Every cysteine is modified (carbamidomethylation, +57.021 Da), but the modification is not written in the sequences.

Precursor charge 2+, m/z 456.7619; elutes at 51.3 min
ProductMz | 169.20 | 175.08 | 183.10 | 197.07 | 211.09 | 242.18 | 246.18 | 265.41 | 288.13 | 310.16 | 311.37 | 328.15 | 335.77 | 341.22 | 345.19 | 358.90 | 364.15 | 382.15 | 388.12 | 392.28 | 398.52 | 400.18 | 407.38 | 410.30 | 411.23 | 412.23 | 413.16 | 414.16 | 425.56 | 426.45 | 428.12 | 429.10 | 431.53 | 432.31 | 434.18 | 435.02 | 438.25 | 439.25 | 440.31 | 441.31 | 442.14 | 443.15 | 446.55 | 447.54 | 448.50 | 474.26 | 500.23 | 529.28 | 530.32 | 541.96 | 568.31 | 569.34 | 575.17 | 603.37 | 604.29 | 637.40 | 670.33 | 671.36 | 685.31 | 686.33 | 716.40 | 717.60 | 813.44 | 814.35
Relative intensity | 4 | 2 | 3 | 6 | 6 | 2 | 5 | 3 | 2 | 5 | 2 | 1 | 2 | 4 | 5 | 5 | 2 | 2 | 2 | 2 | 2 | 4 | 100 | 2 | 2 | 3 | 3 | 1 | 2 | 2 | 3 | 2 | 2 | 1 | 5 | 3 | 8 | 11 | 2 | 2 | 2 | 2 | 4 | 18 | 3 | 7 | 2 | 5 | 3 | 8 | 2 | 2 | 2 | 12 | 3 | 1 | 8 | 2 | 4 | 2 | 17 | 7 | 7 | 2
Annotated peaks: y3+ at 345.19, y4+ at 474.26, y5+ at 603.37, y6+ at 716.40, y7+ at 813.44, y7++ at 407.38, b2+ at 197.07, b3+ at 310.16, b4+ at 439.25, a2+ at 169.20, prec-H2O++ at 447.54, b4+ 13C at 440.31, y5+ 13C at 604.29, y7+ 13C at 814.35
ID: VPLEEGLR, 0.99
Calculated monoisotopic mass: 911.5076 Da | Mass error: +1.8 ppm | Explained intensity: 58% | Bonds covered: 5 of 7 | From protein: NAD-dependent epimerase/dehydratase family protein (MXAN_3506, Q1D6M3) | Location: 296-303 | Species: Myxococcus xanthus | Order not fixed by the main ion series: G6-R8

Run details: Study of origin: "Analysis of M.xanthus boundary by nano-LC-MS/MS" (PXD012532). Sample species: Myxococcus xanthus DK 1622. The proteins were cleaved with trypsin. For these measurements the instrument was LTQ Orbitrap Velos and fragmentation was done by CID. Low-resolution MS/MS; allow 0.5 m/z on fragment masses.